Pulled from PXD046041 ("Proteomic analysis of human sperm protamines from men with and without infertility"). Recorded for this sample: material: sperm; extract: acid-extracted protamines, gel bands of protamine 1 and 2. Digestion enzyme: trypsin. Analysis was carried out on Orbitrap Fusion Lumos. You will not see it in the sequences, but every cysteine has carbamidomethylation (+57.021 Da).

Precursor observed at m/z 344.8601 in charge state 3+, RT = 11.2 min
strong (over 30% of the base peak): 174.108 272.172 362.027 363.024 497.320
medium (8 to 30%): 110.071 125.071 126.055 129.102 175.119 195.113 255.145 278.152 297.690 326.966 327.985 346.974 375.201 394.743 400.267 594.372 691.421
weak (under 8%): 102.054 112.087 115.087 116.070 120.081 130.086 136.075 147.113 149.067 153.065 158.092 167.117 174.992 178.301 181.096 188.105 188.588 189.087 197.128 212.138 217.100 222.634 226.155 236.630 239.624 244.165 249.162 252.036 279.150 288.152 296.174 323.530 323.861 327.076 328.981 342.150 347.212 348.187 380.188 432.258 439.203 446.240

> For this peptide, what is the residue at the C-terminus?
It is arginine (R).

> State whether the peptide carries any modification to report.
Yes, oxidation on M1.

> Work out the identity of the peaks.
- 272.172: y(2)
- 497.320: y(4)
- 175.119: y(1)
- 594.372: y(5)
- 297.690: y(5)^2
- 691.421: y(6)
- 375.201: b(4)-CH4SO
- 394.743: y(7)^2
- 255.145: y(2)-NH3
- 400.267: y(3)
- 278.152: b(3)-CH4SO
- 158.092: y(1)-NH3
- 181.096: b(2)-CH4SO
- 249.162: y(4)^2
- 342.150: b(3)
- 112.087: Imm-R-NH3
- 323.530: prec-CH4SO^3
- 439.203: b(4)
- 217.100: a(2)

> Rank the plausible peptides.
{"M(ox)PPPPPKPR": "confident, 99%"}